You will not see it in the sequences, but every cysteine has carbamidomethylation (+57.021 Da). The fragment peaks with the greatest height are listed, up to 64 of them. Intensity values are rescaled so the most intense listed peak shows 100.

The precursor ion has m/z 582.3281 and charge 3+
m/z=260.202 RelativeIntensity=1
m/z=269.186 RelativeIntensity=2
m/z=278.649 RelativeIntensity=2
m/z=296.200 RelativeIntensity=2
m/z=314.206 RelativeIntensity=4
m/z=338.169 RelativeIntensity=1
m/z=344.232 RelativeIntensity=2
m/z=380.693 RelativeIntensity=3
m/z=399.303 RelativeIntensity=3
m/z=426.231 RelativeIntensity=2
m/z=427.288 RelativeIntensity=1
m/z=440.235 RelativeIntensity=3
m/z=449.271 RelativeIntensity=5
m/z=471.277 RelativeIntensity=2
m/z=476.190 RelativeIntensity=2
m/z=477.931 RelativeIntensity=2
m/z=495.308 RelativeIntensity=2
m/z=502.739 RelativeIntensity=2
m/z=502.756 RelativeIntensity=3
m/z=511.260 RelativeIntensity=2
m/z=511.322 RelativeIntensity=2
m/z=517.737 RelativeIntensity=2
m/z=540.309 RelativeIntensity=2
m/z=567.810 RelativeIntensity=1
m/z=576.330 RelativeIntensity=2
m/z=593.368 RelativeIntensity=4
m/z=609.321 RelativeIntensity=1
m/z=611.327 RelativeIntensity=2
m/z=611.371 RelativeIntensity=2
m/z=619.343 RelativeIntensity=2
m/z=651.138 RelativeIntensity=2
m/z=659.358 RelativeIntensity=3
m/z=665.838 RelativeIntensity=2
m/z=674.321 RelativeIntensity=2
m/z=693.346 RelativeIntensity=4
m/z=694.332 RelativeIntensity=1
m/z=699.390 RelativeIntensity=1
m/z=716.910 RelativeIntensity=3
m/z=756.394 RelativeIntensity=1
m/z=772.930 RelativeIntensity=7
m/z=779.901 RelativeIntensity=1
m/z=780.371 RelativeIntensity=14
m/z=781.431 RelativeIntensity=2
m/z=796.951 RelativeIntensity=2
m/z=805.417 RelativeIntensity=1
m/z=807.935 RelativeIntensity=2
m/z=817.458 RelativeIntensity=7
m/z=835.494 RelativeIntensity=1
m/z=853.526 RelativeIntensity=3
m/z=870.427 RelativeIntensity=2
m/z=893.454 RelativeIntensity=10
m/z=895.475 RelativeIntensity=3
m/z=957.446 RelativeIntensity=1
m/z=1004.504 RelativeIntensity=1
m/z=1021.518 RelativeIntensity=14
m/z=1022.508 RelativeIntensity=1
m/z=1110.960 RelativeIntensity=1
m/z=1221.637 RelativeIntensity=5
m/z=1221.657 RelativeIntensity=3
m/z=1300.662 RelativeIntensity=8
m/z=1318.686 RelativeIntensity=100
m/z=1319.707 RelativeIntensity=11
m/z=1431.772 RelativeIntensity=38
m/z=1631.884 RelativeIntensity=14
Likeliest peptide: ISILPSLQLSQ[+0.9840]DSSKK
Reliability: good
Formula: C76H133N19O27
Mass error: +0.4 ppm
Share of listed intensity explained: 75%
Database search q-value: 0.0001
Order not shown by the fragments: Q11-D12, S13-K16
Peak annotations: b3-H2O at 296.200; b3 at 314.206; y6-H2O++ at 338.169; y3-H2O at 344.232; PSLQ internal at 426.231; b4 at 427.288; y4 at 449.271; y13+++ at 477.931; y9-NH3++ at 502.756; y9++ at 511.260; y10++ at 567.810; p-H2O+++ at 576.330; b6-H2O at 593.368; y11++ at 611.327; b6 at 611.371; y6 at 693.346; y14++ at 772.930; y7 at 780.371; y15-NH3++ at 807.935; b8-NH3 at 835.494; y8 at 893.454; y9-NH3 at 1004.504; y9 at 1021.518; y11 at 1221.637; y12-H2O at 1300.662; y12 at 1318.686; y13 at 1431.772; y15 at 1631.884

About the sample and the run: Sample from Chryseobacterium nematophagum. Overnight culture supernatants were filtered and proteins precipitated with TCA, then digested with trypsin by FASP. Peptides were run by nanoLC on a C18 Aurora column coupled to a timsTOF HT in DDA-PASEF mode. The sample: material: culture supernatant (secreted proteins); genotype: wild type; time: overnight culture; extract: TCA precipitation. Protease used: trypsin. Run on timsTOF HT.